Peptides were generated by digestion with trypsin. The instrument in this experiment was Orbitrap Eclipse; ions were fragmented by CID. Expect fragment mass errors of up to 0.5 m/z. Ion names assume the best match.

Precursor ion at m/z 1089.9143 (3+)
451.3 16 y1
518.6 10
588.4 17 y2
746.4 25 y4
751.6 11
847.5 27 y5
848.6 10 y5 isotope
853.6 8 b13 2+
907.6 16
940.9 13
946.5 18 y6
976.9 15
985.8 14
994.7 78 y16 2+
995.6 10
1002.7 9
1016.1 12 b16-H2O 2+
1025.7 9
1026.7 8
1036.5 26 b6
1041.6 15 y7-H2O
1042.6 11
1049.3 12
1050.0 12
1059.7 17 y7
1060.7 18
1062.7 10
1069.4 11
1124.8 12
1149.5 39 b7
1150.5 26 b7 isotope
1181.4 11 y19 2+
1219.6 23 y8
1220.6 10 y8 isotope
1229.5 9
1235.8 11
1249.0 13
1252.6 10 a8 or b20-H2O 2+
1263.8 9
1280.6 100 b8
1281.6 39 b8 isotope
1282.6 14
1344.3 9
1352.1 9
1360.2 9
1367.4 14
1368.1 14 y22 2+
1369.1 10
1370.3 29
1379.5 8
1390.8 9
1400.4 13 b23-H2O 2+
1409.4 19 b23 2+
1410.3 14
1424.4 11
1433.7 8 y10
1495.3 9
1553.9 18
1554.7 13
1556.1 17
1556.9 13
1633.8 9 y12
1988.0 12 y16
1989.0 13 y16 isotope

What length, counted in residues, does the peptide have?
24 residues.

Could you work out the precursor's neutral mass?
The m/z less the proton mass (1.00728), all multiplied by 3, is 3266.721 Da.

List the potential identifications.
[TMTpro]-DITC[Carbamidomethyl]LELMPGSLAETIC[Carbamidomethyl]LVTGTHK[TMTpro] (0.99)

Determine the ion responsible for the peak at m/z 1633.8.
m/z 1633.8 = y12; the last 12 residues (AETICLVTGTHK), charge 1+.

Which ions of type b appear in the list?
b6, b7, b8, b13 and b23.